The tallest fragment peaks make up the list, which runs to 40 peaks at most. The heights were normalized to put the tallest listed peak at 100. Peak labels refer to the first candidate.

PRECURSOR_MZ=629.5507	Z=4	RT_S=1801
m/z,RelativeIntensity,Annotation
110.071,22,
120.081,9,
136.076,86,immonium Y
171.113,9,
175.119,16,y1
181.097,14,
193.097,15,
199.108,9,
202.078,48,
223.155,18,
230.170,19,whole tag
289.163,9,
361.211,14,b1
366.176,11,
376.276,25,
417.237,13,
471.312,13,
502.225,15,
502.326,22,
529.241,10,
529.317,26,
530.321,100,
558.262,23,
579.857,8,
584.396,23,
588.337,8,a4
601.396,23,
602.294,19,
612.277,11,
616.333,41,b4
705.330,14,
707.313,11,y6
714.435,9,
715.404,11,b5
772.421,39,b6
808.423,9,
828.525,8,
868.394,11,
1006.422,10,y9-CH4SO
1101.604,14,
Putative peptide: [TMT6plex]-MPSAVGYQPTLASEM[Oxidation]GAM[Oxidation]QER (90%)
Intensity explained: 31% | Cleavages seen: 6 of 20 | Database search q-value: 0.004 | Neutral mass: 2514.174 Da

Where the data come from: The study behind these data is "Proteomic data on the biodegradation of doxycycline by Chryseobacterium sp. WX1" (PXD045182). organism=Chryseobacterium sp. P567. Conditions of this sample: strain: WX1; material: cells; time: 24 h; medium: doxycycline degradation medium. Proteins were proteolysed with trypsin. Precursors were fragmented using HCD; instrument: Orbitrap Exploris 480.